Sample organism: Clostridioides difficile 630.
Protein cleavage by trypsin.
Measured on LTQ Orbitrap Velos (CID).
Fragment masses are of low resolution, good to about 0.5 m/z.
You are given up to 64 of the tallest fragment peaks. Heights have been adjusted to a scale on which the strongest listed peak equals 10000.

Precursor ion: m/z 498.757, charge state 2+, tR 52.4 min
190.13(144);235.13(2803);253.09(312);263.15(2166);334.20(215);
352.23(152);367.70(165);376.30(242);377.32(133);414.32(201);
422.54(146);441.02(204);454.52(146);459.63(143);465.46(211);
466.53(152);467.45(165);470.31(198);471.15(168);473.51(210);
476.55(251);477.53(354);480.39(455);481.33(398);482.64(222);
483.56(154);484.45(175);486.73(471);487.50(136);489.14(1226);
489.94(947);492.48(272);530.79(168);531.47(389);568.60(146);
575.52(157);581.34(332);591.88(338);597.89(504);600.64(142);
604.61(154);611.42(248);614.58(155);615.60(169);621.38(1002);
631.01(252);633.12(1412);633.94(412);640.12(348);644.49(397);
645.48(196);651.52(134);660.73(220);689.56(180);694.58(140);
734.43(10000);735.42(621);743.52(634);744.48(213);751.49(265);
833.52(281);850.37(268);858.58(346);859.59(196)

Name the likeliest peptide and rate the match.
YVLEDMVK 99%

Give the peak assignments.
621.38 -> y5; 734.43 -> y6 +L; 833.52 -> y7 +V; 263.15 -> b2 +YV; 376.30 -> b3 +L; 751.49 -> b6 +EDM; 850.37 -> b7 +V; 235.13 -> a2; 735.42 -> y6 13C

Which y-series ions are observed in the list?
y5, y6 and y7.

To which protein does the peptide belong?
Phosphoglucosamine mutase (glmM, Q18CL0), residues 310 to 317.

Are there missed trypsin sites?
No, none.